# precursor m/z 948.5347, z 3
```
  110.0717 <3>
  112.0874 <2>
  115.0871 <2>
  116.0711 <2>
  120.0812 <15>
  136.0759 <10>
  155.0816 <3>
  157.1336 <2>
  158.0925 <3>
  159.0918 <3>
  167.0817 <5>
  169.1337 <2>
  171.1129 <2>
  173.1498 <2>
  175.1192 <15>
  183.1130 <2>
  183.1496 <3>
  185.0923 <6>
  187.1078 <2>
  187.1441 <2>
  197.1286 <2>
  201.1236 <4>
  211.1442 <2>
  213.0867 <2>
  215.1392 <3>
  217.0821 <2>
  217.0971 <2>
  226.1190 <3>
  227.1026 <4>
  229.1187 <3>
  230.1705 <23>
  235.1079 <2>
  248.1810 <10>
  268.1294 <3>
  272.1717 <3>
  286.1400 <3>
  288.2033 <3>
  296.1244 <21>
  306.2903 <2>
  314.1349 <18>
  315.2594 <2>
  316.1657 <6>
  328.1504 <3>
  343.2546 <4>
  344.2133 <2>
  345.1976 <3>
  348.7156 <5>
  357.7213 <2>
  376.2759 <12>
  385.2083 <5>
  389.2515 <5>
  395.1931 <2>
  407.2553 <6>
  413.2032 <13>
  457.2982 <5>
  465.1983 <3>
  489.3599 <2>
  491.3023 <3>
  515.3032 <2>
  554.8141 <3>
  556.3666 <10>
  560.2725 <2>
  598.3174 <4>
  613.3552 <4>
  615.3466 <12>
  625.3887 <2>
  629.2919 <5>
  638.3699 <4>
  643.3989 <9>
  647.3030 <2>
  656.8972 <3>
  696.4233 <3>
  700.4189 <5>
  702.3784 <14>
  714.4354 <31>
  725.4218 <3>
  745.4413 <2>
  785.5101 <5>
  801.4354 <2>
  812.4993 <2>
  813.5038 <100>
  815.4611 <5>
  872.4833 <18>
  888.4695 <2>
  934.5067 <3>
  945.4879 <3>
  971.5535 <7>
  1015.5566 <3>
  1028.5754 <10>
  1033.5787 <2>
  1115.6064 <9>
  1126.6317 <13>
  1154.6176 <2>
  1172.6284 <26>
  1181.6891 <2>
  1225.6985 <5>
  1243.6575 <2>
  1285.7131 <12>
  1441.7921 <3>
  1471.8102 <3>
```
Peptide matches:
#1 [TMT6plex]-NLVSAVPSEVFSVLGSGVGLSPETLR - 99%
Modifications: a TMT 6/10/11-plex tag on the N-terminus | Molecular formula: C124[13C]4H212N31[15N]O40 | Calculated monoisotopic mass: 2842.5643 Da | Error: +6.3 ppm | Explained intensity: 75% | Taxon: Synechococcus elongatus | Observed mass: 2842.582 Da
Ions assigned:
- y1 +R, 175.12
- y2 +L, 288.20
- y3 +T, 389.25
- y5 +PE, 615.35
- y6 +S, 702.38
- y7 +L, 815.46
- y8 +G, 872.48
- y9 +V, 971.55
- y10 +G, 1028.58
- y11 +S, 1115.61
- y12 +G, 1172.63
- y13 +L, 1285.71
- y15 +SV, 1471.81
- b1 +[TMT6plex]-N, 344.21
- b2 +L, 457.30
- b3 +V, 556.37
- b4 +S, 643.40
- b5 +A, 714.44
- b6 +V, 813.50
- b9 +PSE, 1126.63
- b10 +V, 1225.70
- y1-NH3, 158.09
- y5-NH3, 598.32
- y12-H2O, 1154.62
- y16-NH3++, 801.44
- b4-H2O, 625.39
- b5-H2O, 696.42
- b12-H2O, 1441.79
- a6, 785.51
- PS-H2O internal, 167.08
- VP-CO internal, 169.13
- AV internal, 171.11
- LS-H2O internal, 183.11
- PS internal, 185.09
- VS internal, 187.11
- TL-CO internal, 187.14
- VP internal, 197.13
- LS internal, 201.12
- TL internal, 215.14
- SE internal, 217.08
- FS-H2O internal, 217.10
- PE internal, 227.10
- EV internal, 229.12
- FS internal, 235.11
- PSE-H2O internal, 296.12
- PSE internal, 314.13
- PET internal, 328.15
- VPSE internal, 413.20
- PSEVF internal, 560.27
- PSEVFS internal, 647.30
- R-NH3 immonium, 112.09
- F immonium, 120.08
- tag ion, 230.17

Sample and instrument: Sample from Synechococcus elongatus PCC 7942 = FACHB-805. Sample details: strain: PCC 7942; method: TMT labelling, nanoLC-MS/MS Q Exactive HF-X, HCD DDA; mixed conditions: uninduced, 2 h induced, 4 h induced degron system (3 replicates each). Digest: trypsin.